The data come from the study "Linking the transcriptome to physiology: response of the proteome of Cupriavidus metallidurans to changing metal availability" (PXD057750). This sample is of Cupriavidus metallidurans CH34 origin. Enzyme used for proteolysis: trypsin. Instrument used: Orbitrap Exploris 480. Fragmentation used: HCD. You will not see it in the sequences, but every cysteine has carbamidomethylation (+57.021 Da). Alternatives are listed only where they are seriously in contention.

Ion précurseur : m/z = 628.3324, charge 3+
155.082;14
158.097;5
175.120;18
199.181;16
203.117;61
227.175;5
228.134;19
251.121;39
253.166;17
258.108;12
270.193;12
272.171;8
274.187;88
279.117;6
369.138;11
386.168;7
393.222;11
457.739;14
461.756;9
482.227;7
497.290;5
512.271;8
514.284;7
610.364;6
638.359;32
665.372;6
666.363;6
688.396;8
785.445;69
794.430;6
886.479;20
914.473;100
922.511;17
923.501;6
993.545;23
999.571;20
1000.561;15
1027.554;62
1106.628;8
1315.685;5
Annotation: 274.187 [y2]; 785.445 [y7]; 251.121 [a2]; 993.545 [y9]; 175.120 [y1]; 922.511 [y8]; 393.222 [y7(2+)]; 461.756 [y8(2+)]; 688.396 [y6]; 512.271 [int. PSVID]; 1106.628 [y10]; 386.168 [int. QEQ]; 610.364 [y11(2+)]; 279.117 [b2]; 794.430 [y14-NH3(2+)]
First choice: FMQEQLLAHPSVIDVR
Assignment confidence: near certain
PTMs: none | Matched intensity: 40% | Cleavages seen: 9 of 15 | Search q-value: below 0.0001 | From protein: Transcriptional regulator, AsnC/Lrp-family (Rmet_3379, Q1LHX5) | Location: 129-144 | Taxon: Cupriavidus metallidurans | Observed mass: 1881.975 Da